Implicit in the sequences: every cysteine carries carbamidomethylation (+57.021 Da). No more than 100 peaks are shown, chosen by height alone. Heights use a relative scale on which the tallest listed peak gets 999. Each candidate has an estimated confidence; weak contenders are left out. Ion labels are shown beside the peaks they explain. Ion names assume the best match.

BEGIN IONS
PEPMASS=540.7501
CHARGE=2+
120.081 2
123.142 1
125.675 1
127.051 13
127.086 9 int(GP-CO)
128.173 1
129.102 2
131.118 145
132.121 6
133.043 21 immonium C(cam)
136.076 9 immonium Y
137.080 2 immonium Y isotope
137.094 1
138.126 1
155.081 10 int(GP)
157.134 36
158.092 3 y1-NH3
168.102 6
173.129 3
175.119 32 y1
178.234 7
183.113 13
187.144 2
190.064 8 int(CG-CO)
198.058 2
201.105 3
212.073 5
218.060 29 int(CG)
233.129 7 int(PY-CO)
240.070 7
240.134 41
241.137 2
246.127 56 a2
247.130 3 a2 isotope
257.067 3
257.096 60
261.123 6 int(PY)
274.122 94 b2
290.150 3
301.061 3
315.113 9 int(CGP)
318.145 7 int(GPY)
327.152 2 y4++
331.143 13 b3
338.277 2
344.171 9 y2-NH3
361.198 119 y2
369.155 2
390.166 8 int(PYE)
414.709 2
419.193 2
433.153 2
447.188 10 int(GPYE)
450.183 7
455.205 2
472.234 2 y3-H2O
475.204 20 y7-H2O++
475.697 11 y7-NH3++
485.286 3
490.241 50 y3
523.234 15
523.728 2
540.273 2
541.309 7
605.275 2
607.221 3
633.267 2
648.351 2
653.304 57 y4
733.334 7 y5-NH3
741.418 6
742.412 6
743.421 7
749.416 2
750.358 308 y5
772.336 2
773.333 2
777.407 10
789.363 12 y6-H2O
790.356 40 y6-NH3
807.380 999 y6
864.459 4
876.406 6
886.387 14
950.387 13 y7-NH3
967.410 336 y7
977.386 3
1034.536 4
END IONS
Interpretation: LCGPYEWR, 99%
Intensity explained: 82%; Bond coverage: 7 of 7; Protein: Leukotriene A-4 hydrolase isoform X1 (LOC113504874, A0A7E5WQX7); Order not shown by the fragments: none

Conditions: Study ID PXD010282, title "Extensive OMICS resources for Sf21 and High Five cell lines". Organisms in this study: Spodoptera frugiperda and Trichoplusia ni. Protease: trypsin. Peaks come from MaxQuant's processed lists, in which most multiply charged fragments are given as 1+.